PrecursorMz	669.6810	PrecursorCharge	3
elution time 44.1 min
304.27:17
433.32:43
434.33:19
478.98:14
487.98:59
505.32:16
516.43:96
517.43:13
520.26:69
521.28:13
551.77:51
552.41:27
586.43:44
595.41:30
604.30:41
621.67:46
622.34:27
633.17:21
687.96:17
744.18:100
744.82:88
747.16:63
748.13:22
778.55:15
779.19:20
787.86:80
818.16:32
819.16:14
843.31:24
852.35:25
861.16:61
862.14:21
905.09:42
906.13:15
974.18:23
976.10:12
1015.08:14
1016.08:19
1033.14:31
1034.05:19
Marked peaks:
- b2, 505.32
- y4, 520.26
- y4 isotope, 521.28
- b8++, 551.77
- b9++, 595.41
- b3, 604.30
- b10-H2O++, 621.67
- y5, 633.17
- b11++, 687.96
- b12++, 744.18
- y6, 747.16
- y6 isotope, 748.13
- b13++, 787.86
- y7, 818.16
- y7 isotope, 819.16
- b5-H2O or b14-H2O++, 843.31
- b14++, 852.35
- b5, 861.16
- b5 isotope, 862.14
- y8, 905.09
- y8 isotope, 906.13
- b6, 974.18
- y9, 976.10
- y10, 1033.14
- y10 isotope, 1034.05
Best match: [+304.2054]-EAVEQLGASANLSEER (99%)
Formula: C76[13C]7H139N24[15N]O32
Calculated monoisotopic mass: 2006.0223 Da
Explained intensity: 63%
From protein: COMM domain-containing protein 5 (Commd5, Q9ERR2)
Residues whose order the peaks leave open: E1-A2, E4-Q5, E15-R16

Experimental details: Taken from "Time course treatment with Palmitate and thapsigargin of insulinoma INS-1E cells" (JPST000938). Sample from Rattus rattus. Sample details: material: INS-1E insulinoma cells; strain: INS-1E. Digestion of the proteins employed trypsin. The fragmentation method was CID, and the measurements were made on LTQ Orbitrap Velos. Low-resolution MS/MS; allow 0.5 m/z on fragment masses.